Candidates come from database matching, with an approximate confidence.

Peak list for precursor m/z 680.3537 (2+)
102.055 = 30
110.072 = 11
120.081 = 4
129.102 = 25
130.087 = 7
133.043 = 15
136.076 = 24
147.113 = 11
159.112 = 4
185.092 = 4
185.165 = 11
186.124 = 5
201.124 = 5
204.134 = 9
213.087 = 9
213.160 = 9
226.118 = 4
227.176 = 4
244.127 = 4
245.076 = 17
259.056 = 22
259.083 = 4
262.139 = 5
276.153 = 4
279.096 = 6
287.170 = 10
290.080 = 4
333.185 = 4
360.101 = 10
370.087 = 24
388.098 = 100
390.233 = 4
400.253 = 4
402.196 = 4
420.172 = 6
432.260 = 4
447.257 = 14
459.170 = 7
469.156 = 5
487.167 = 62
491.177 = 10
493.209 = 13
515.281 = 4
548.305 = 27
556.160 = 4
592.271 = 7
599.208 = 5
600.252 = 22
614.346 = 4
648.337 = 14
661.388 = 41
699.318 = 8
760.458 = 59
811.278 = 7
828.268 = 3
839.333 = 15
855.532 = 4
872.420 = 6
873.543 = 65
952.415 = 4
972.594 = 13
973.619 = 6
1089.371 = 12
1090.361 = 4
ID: [Formyl]-DDEVIVLTGKDK (prob. 0.85)
PTMs: formylation on the N-terminus
Calculated mass: 1358.6929 Da
Matched intensity: 71%
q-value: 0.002
Peak annotations: y1 at 147.113, y2 at 262.139, y3 at 390.233, y4 at 447.257, y5 at 548.305, y6 at 661.388, y7 at 760.458, y8 at 873.543, b2 at 259.056, b3 at 388.098, b4 at 487.167, b5 at 600.252, b6 at 699.318, y1-H2O at 129.102, y1-NH3 at 130.087, y2-H2O at 244.127, y8-H2O at 855.532, b3-H2O at 370.087, b4-H2O at 469.156, a3 at 360.101, a4 at 459.170, internal-VI-CO at 185.165, internal-GK at 186.124, internal-VI at 213.160, internal-DE at 245.076, internal-TGK at 287.170, internal-LTGK at 400.253, internal-TGKD at 402.196, imm(E) at 102.055

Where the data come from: The sample was digested using trypsin. Mass spectrometer: Q Exactive. Fragmentation method: HCD.